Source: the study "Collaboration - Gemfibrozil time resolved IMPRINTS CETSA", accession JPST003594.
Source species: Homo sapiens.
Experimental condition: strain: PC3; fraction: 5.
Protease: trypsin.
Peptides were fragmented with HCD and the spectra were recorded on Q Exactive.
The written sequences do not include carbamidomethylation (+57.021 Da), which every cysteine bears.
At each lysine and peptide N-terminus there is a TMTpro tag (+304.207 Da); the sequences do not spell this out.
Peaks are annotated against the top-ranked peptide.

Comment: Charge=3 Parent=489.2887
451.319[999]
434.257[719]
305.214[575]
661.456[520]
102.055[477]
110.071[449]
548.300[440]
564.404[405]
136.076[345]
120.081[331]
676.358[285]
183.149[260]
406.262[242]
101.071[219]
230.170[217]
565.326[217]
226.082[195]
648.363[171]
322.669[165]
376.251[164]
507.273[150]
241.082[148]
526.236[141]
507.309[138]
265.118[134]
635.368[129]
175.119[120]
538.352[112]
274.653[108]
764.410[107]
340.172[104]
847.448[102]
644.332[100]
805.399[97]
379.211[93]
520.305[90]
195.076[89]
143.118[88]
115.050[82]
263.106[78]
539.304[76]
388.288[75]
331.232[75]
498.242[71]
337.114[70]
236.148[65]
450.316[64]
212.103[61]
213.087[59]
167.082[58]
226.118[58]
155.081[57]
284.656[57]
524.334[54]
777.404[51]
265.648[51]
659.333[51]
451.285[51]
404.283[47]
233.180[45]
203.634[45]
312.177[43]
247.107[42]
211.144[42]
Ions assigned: 451.319 is y_1 +K | 564.404 is y_2 +L | 661.456 is y_3 +P | 331.232 is y_3²⁺ | 434.257 is b_1 +E | 548.300 is b_2 +N | 676.358 is b_3 +Q | 805.399 is b_4 +E | 659.333 is b_3-NH3 | 406.262 is a_1 | 520.305 is a_2 | 648.363 is a_3 | 777.404 is a_4 | 101.071 is immonium Q | 102.055 is immonium E | 305.214 is cleaved tag
Suggested sequence: ENQEPLK, almost certain, 98%
Modified residues: only the fixed ones; Chemical formula: C52[13C]14H110N12[15N]4O20; Calculated mass: 1464.8433 Da; Error: +0.6 ppm; Explained intensity: 49%; Backbone bonds with an ion: 6 of 6; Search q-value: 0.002; From protein: Nestin (NES, P48681); Location: 717-723; Species: Homo sapiens